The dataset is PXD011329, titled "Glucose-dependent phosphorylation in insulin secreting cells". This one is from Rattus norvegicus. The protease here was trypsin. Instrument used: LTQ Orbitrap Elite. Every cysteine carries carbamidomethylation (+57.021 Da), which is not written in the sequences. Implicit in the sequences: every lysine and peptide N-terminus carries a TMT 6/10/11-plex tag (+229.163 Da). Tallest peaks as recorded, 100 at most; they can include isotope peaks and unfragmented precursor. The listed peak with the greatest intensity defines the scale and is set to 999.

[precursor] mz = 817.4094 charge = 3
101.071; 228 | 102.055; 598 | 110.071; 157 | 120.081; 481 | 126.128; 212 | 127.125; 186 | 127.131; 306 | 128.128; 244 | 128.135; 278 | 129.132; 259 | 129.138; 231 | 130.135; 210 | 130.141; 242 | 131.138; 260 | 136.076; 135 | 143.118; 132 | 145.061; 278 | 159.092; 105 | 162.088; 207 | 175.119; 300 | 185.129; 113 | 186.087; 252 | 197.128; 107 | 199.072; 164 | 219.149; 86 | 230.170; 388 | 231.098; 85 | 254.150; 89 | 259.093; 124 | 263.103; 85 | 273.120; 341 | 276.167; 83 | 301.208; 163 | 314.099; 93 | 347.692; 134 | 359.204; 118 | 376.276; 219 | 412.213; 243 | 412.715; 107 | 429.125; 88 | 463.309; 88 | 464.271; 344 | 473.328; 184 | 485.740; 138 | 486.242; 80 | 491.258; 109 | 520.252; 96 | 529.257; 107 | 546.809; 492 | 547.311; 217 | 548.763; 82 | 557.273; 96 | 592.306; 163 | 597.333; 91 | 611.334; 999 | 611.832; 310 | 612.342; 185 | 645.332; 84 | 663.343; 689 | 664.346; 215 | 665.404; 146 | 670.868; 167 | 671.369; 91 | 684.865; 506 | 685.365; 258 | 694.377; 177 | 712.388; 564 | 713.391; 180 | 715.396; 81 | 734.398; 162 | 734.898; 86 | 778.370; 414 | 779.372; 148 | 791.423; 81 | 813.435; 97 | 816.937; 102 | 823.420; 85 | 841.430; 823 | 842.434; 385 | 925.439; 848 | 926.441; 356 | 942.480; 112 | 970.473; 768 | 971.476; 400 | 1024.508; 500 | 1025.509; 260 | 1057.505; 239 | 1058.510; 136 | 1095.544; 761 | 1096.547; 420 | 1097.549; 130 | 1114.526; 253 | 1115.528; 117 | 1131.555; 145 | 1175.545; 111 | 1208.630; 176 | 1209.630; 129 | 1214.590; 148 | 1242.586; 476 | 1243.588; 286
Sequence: AYFTEESGQIAVFDATNTTR
Posterior probability: 99%
Mods: only the fixed ones; Precursor error: +4.1 ppm; Intensity explained: 76%; Cleavages seen: 18 of 19; From protein: 6-phosphofructo-2-kinase/fructose-2,6-bisphosphatase 2 (Pfkfb2, Q9JJH5); Organism: Rattus norvegicus
Peak assignments: [(101.071, "immonium Q"), (102.055, "immonium E"), (120.081, "immonium F"), (126.128, "tag reporter"), (127.125, "tag reporter"), (127.131, "tag reporter"), (128.128, "tag reporter"), (128.135, "tag reporter"), (129.132, "tag reporter"), (129.138, "tag reporter"), (130.135, "tag reporter"), (130.141, "tag reporter"), (131.138, "tag reporter"), (136.076, "immonium Y"), (145.061, "internal SG"), (175.119, "y1"), (185.129, "internal IA"), (186.087, "internal GQ"), (230.170, "cleaved tag"), (231.098, "internal TE"), (259.093, "internal EE"), (263.103, "internal FD"), (273.120, "internal SGQ"), (276.167, "y2"), (301.208, "b1"), (359.204, "y3-18"), (464.271, "b2"), (491.258, "y4"), (592.306, "y5"), (611.334, "b3"), (612.342, "b3 isotope"), (645.332, "y6-18"), (663.343, "y6"), (664.346, "y6 isotope"), (694.377, "b4-18"), (712.388, "b4"), (713.391, "b4 isotope"), (778.370, "y7"), (779.372, "y7 isotope"), (813.435, "a5"), (823.420, "b5-18"), (841.430, "b5"), (842.434, "b5 isotope"), (925.439, "y8"), (926.441, "y8 isotope"), (942.480, "a6"), (970.473, "b6"), (971.476, "b6 isotope"), (1024.508, "y9"), (1025.509, "y9 isotope"), (1057.505, "b7"), (1058.510, "b7 isotope"), (1095.544, "y10"), (1096.547, "y10 isotope"), (1097.549, "y10 2nd isotope"), (1114.526, "b8"), (1115.528, "b8 isotope"), (1208.630, "y11"), (1209.630, "y11 isotope"), (1214.590, "a9"), (1242.586, "b9"), (1243.588, "b9 isotope")]